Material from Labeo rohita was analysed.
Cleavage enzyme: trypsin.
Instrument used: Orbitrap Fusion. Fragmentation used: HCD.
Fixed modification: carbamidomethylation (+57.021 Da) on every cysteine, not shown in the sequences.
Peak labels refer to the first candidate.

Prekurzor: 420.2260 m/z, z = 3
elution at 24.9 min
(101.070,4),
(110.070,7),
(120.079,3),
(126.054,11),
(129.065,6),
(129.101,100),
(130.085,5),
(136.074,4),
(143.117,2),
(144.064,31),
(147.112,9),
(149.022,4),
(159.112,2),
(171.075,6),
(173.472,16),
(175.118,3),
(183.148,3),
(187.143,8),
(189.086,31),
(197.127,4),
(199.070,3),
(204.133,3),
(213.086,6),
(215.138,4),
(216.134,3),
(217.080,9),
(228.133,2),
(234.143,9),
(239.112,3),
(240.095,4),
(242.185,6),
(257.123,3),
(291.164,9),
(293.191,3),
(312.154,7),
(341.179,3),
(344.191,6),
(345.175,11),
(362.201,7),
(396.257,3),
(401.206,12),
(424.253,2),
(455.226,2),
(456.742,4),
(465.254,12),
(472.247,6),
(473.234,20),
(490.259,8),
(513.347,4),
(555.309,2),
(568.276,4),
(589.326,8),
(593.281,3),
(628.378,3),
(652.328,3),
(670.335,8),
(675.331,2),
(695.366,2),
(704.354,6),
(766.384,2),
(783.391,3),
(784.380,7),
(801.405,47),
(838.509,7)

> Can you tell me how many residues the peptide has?
Residues: 11.

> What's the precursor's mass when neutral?
Result 1257.656 Da; calc: (m/z − 1.00728) × 3.

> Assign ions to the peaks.
immonium Q (101.070); y1-H2O+ (129.101); y1-NH3+ (130.085); y1+ (147.112); int(TI-CO) (187.143); a2+ (189.086); int(TI-H2O) (197.127); b2-H2O+ (199.070); int(PD) (213.086); int(TI) (215.138); y2-H2O+ (216.134); b2+ (217.080); int(VQ) (228.133); y2+ (234.143); int(IK) (242.185); int(QQ) (257.123); b3-H2O+ (312.154); int(KPD) (341.179); y3-H2O+ (344.191); y3-NH3+ (345.175); y3+ (362.201); y7++ (401.206); y8-NH3++ (456.742); y8++ (465.254); y4-H2O+ (472.247); y4-NH3+ (473.234); y4+ (490.259); b5+ (555.309); y5+ (589.326); b6-H2O+ (652.328); b6+ (670.335); y6+ (704.354); y7-H2O+ (783.391); y7-NH3+ (784.380); y7+ (801.405)

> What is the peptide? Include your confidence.
DTIKPDVQQSK (very strong, 99%)

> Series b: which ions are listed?
b2, b5 and b6.

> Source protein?
thioredoxin-dependent peroxiredoxin (ROHU_009291, A0A498M0B1), residues 182 to 192.